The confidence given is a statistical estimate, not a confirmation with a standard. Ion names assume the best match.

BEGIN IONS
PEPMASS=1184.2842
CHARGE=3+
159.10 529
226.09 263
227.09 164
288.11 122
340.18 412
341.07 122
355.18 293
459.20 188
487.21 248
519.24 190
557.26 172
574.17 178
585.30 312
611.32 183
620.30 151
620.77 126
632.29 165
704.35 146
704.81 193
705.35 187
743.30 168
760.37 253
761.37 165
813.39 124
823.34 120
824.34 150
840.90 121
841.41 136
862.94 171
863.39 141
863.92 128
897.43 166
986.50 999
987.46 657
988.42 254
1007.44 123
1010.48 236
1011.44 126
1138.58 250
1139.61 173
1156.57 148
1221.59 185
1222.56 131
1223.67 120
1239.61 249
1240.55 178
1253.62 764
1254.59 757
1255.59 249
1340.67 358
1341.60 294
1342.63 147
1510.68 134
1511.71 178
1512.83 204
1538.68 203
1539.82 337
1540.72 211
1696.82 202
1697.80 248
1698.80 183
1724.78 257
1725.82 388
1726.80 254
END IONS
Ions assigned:
  519.24 y5
  632.29 y6
  760.37 y7
  986.50 y9
  1156.57 y11
  1253.62 y12
  1340.67 y13
  1007.44 y18^2
  585.30 b5
  897.43 b8
  1010.48 b9
  1138.58 b10
  1239.61 b11
  620.30 b11^2
  1538.68 b13
  1724.78 b14
  862.94 b14^2
  743.30 y7-17
  1221.59 b11-18
  288.11 a3
  557.26 a5
  159.10 immonium W
  987.46 y9 isotope
  1011.44 b9 isotope
  1139.61 b10 isotope
  1240.55 b11 isotope
  1254.59 y12 isotope
  1341.60 y13 isotope
Match: DSLLRPSQLQTWLWPQNFSPGLPEQLSEGVK, 90%
PTMs: none; Molecular formula: C162H248N42O48; Mass error: +1.5 ppm; Share of listed intensity explained: 54%; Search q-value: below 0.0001; Protein match: Uncharacterized protein (Tery_2284, Q112R5); Location: 23-53; Organism: Trichodesmium erythraeum; Neutral mass: 3549.831 Da

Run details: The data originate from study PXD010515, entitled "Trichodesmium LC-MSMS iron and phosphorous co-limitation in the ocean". Organism(s): Trichodesmium erythraeum IMS101. Proteolysis: trypsin. These spectra were measured on Orbitrap Fusion. Fragment m/z values are accurate only to about 0.5.